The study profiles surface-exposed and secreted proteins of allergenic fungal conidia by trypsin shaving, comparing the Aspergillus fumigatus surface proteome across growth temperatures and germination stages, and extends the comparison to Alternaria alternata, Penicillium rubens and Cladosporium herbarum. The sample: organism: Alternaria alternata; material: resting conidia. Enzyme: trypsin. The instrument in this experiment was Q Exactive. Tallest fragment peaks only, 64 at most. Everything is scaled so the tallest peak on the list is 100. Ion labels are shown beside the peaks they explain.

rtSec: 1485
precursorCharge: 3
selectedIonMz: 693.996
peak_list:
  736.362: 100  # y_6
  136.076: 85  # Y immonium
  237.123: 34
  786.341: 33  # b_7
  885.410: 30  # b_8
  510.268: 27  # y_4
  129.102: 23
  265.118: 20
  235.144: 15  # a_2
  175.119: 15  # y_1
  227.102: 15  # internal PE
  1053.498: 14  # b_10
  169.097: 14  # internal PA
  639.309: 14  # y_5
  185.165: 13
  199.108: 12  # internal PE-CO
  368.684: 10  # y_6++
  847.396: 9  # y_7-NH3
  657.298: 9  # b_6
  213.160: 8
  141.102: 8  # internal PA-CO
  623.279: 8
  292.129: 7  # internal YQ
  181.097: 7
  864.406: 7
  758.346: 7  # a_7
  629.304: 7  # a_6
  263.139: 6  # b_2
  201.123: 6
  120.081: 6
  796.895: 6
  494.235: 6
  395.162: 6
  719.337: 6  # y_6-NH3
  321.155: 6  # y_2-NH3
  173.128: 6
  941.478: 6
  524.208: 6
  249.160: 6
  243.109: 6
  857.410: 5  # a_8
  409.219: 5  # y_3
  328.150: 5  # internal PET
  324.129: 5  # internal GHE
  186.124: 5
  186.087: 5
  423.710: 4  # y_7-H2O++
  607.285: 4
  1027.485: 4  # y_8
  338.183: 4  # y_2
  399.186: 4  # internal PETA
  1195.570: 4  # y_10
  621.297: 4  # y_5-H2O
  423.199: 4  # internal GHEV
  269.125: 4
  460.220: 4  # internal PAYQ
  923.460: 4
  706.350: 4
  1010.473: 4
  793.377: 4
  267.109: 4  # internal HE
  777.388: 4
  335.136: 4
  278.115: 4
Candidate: VYEAGHEVPAYQPETAYR
Confidence in the match: high, 99%
Modifications: none; Theoretical neutral mass: 2078.9698 Da; Share of listed intensity explained: 70%; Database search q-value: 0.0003; Neutral mass: 2078.966 Da; Residues whose order the peaks leave open: V1-Y2, E3-H6, P9-A10, Y11-Q12